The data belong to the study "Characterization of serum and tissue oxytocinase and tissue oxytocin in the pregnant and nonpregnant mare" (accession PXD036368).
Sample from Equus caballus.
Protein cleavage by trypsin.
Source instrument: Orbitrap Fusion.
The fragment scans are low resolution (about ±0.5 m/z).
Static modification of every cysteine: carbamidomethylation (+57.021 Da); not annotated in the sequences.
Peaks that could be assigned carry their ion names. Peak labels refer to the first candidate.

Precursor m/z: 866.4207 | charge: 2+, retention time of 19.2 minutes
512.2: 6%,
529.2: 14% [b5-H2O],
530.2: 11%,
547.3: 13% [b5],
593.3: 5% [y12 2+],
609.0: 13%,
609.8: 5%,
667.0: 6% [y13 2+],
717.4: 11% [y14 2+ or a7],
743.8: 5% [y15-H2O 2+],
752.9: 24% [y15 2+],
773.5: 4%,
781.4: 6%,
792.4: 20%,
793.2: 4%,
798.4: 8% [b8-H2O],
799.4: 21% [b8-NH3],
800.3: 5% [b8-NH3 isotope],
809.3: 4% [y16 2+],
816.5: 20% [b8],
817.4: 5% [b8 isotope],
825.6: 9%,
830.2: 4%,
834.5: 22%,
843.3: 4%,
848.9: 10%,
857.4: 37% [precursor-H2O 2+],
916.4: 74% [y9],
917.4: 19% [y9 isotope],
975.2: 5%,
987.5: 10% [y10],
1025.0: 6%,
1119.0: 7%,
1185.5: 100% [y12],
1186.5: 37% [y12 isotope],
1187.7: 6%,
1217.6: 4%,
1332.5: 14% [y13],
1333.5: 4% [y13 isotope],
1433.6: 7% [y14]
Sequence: NLATM(ox)PTAPSGLQSGDR
ID confidence: 0.90
Monoisotopic mass: 1730.8257 Da
Mass error: +0.6 ppm
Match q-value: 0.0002